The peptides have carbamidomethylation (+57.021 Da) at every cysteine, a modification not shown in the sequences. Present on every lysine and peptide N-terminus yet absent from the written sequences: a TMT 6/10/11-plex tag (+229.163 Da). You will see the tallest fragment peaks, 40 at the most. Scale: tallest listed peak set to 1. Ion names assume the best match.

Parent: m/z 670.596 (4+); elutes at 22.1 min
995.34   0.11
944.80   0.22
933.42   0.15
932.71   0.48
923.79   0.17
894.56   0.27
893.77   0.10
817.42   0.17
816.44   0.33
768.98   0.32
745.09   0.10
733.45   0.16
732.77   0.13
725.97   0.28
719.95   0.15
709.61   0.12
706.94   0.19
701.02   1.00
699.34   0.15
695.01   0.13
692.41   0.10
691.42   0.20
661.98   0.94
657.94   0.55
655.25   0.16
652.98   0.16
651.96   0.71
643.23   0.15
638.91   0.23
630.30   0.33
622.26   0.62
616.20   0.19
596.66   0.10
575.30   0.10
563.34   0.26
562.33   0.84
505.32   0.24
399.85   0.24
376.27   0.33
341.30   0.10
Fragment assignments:
376.27 → y1+
505.32 → y2+
562.33 → y3+
563.34 → y3+ M+1
622.26 → y16+++
630.30 → b4+
655.25 → y17+++
691.42 → y4+
692.41 → y4+ M+1
699.34 → b5-H2O+
816.44 → b6+
817.42 → b6+ M+1
932.71 → y16++
944.80 → b17++
995.34 → b18++
Matches:
  DPSTSVPASGAHQPPQTTEGEK (90%)
Modified residues: only the fixed ones
Theoretical neutral mass: 2678.3553 Da
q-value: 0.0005
Protein: Serine/threonine-protein phosphatase 6 regulatory subunit 1 (PPP6R1, Q9UPN7)
Taxon: Homo sapiens
Neutral mass: 2678.355 Da

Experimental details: Sample: Homo sapiens. Recorded for this sample: run type: fraction series; strain: Jurkat; material: cells; health: T-cell acute lymphoblastic leukemia cell line; time: 4 hours; tmt channels: vehicle (DMSO) x3, ALV1 1 µM, ALV2 1 µM; fraction: 4. Proteolytic enzyme: trypsin. Instrument: Orbitrap Fusion Lumos, CID. Low-resolution MS/MS; allow 0.5 m/z on fragment masses.